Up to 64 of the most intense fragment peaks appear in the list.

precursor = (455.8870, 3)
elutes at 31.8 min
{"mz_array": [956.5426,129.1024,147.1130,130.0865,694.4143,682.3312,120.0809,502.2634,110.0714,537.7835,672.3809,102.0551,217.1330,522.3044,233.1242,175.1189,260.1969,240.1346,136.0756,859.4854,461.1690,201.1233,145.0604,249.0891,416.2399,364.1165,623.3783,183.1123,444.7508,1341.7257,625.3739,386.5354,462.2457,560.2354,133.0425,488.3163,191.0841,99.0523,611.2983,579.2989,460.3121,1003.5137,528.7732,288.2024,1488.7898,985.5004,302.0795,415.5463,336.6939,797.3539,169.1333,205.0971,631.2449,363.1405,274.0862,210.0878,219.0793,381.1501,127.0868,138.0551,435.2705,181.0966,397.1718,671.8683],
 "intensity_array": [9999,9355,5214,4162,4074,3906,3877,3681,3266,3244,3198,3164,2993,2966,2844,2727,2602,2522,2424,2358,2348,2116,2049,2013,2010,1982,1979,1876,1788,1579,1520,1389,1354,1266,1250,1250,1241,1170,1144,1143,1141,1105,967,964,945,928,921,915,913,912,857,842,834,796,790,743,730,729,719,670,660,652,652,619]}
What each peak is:
110.0714: H immonium
129.1024: y1-H2O+
130.0865: y1-NH3+
136.0756: Y immonium
145.0604: b2+
147.1130: y1+
260.1969: y2+
274.0862: b3-H2O+
381.1501: internal AN(deam)GH
416.2399: y7++
444.7508: y8++
460.3121: y4+
502.2634: y9++
528.7732: y10-H2O++
537.7835: y10++
579.2989: y11-CH4SO++
611.2983: y11++
623.3783: y5+
694.4143: y6+
985.5004: y9-H2O+
1003.5137: y9+
Putative peptide: GSM(ox)AN(deam)GHAYSILK
Conf.: 99%
Mods: oxidation on M3 and deamidation on N5 | Formula: C58H92N16O20S | Calculated monoisotopic mass: 1364.6395 Da | Share of listed intensity explained: 41% | Cleavages seen: 10 of 12 | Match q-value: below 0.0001 | Taxon: Sordaria macrospora

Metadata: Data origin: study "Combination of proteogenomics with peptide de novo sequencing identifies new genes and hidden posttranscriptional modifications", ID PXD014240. The sample originates from Sordaria macrospora. Sample conditions: strain: R19027 (wild type); genotype: wild type; genome: PRJNA391581; material: mycelium; time: 7 days; medium: BMM liquid medium; method: trypsin digestion, pH 8. Proteolysis was carried out with trypsin.